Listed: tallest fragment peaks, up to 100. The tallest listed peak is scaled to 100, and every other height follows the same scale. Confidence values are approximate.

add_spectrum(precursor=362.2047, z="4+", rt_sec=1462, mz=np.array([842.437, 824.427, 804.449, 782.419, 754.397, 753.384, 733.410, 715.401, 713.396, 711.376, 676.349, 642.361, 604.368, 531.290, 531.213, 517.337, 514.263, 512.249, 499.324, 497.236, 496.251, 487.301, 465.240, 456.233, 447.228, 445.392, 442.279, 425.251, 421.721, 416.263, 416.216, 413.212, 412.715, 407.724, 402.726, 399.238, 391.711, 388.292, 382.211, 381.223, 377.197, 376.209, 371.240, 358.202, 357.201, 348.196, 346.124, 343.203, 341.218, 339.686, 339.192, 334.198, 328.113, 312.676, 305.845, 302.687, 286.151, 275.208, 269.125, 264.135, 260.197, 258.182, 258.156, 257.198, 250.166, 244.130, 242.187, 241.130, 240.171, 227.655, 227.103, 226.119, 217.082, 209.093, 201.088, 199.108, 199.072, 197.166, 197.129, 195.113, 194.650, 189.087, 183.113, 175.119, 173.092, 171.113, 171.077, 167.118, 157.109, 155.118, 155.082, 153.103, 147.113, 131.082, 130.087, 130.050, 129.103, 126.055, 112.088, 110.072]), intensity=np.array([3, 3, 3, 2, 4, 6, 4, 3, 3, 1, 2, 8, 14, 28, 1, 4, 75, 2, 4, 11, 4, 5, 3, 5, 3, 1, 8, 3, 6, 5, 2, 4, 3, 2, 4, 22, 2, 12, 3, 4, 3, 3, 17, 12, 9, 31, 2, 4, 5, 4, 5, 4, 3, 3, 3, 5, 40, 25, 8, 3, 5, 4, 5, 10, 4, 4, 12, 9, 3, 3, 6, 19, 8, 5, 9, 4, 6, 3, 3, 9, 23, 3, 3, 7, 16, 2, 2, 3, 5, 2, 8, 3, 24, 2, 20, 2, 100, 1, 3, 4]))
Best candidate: RELDKAESEIKK (almost certain, 99%)
Mods: none
Calculated monoisotopic mass: 1444.7886 Da
Mass error: +0.8 ppm
Protein match: Rab GTPase-activating protein 1 (RABGAP1, Q9Y3P9)
Residues: 918-929
Ions assigned: {"Imm-R-17": 112.088, "y1-18": 129.103, "y1-17": 130.087, "y1": 147.113, "internal AE-28": 173.092, "internal ES-28": 189.087, "y3^2+": 194.650, "internal ES-18": 199.072, "internal AE": 201.088, "internal ES": 217.082, "internal IK": 242.187, "internal DK": 244.130, "y4-18^2+": 250.166, "y2-18": 257.198, "a2": 258.156, "y2-17": 258.182, "b2-17": 269.125, "y2": 275.208, "b2": 286.151, "y5^2+": 302.687, "b5-18^2+": 312.676, "internal ESE-18": 328.113, "internal ESE": 346.124, "b6-18^2+": 348.196, "b6^2+": 357.201, "y6-18^2+": 358.202, "a3": 371.240, "b3-18": 381.223, "b3-17": 382.211, "y3": 388.292, "b3": 399.238, "y7^2+": 402.726, "b7-18^2+": 412.715, "b7-17^2+": 413.212, "internal KAES": 416.216, "b7^2+": 421.721, "b8-18^2+": 456.233, "b8^2+": 465.240, "b4-18": 496.251, "b4-17": 497.236, "y4-18": 499.324, "b4": 514.263, "y4": 517.337, "y5": 604.368, "b5": 642.361, "b6": 713.396, "y6-18": 715.401, "y6": 733.410, "y7": 804.449, "b7-18": 824.427, "b7": 842.437}

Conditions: The sample under study is from Homo sapiens. Digest: trypsin. The technique used to fragment the peptides was HCD.